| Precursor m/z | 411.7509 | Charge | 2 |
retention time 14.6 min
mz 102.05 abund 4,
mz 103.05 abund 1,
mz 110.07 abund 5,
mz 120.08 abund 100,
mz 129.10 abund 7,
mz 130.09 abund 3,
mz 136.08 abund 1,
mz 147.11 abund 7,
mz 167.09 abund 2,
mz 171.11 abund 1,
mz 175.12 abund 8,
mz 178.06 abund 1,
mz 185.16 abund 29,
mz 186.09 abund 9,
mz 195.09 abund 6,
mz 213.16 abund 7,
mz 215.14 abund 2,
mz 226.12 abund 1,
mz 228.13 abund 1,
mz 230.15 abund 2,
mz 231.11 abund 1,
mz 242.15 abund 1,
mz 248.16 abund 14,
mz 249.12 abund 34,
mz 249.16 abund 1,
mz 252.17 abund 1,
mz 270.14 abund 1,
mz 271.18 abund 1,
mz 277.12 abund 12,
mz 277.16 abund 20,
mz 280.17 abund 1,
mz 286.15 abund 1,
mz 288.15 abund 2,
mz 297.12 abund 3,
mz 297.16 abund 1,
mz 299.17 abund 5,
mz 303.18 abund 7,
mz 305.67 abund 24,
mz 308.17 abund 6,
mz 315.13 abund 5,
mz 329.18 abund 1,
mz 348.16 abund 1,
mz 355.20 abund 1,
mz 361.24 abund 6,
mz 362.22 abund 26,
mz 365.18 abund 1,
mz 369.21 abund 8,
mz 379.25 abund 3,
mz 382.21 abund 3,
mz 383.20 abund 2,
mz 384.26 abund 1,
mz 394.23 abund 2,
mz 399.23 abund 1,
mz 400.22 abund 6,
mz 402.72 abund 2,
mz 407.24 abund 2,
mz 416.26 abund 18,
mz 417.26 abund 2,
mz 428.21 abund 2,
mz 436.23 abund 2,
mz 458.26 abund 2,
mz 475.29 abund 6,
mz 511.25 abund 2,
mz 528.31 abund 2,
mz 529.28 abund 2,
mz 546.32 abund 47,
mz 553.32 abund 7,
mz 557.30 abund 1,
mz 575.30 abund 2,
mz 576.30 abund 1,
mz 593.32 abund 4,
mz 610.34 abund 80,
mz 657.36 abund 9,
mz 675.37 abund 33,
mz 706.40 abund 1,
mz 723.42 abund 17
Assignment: VLGHLQR (medium); alternatively VLHGLQR (very low)
These differ by one swap of neighbours.
Measured neutral mass: 821.487 Da
Peaks accounted for (best match): 110.07 (imm(H)); 167.09 (int(GH-28)); 171.11 (int(LG)); 175.12 (y1); 185.16 (a2); 195.09 (int(GH)); 213.16 (b2); 242.15 (int(LQ)); 252.17 (b3-18); 277.16 (y4^2); 286.15 (y2-17); 297.16 (y5-17^2); 303.18 (y2); 305.67 (y5^2); 308.17 (int(LGH)); 362.22 (y6^2); 379.25 (a4); 399.23 (y3-17); 407.24 (b4); 416.26 (y3); 436.23 (int(GHLQ)); 553.32 (y4); 593.32 (y5-17); 610.34 (y5); 706.40 (y6-17); 723.42 (y6)
Further peaks fit a co-eluting peptide: FEANLTK [z=2] - 147.11 (y1); 248.16 (y2); 277.12 (b2); 348.16 (b3); 361.24 (y3); 475.29 (y4); 546.32 (y5); 675.37 (y6)

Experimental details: The sample originates from Akkermansia muciniphila ATCC BAA-835. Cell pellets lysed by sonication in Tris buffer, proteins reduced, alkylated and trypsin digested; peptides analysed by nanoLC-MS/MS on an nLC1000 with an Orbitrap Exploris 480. Sample details: strain: MucT (ATCC BAA-835); material: cells; medium: basal medium; treatment: vehicle control; time: 21 h. Protease used: trypsin. Instrument used: Orbitrap Exploris 480. Fragmentation used: HCD.